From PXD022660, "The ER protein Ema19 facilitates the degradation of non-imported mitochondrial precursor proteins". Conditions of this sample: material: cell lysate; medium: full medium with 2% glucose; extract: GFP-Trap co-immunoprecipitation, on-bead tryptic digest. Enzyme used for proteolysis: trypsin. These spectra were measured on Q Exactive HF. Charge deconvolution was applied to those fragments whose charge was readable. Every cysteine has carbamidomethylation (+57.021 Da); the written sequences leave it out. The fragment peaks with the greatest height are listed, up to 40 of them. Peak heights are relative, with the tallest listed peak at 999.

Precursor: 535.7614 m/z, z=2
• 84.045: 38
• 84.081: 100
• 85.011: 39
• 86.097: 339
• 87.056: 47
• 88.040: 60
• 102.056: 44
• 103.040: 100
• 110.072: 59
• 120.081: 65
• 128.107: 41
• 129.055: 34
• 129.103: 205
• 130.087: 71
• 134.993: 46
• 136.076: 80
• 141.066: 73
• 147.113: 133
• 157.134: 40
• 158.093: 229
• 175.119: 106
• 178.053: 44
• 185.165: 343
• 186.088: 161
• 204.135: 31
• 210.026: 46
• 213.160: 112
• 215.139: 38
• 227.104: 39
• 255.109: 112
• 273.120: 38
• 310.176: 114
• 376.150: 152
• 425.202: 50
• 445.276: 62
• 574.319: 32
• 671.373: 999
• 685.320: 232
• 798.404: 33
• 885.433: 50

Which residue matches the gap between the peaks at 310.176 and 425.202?
The step is 115.026; aspartate (D) has residue mass 115.027 and matches it.

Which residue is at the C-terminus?
It is lysine (K).

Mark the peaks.
84.081 (immonium K-NH3), 86.097 (immonium L/I), 87.056 (a1+), 88.040 (immonium D), 129.103 (y1-H2O+), 130.087 (y1-NH3+), 136.076 (immonium Y), 147.113 (y1+), 158.093 (a2+), 186.088 (b2+), 255.109 (b3-H2O+), 273.120 (b3+), 310.176 (y2+), 376.150 (internal PYD), 425.202 (y3+), 685.320 (y5+), 798.404 (y6+), 885.433 (y7+)

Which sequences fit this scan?
1) NASLPYDYK [near certain]

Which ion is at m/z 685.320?
m/z 685.320 is due to y5+, that is, the last 5 residues (PYDYK), charge 1+.

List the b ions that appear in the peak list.
b2 and b3.

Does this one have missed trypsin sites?
None present.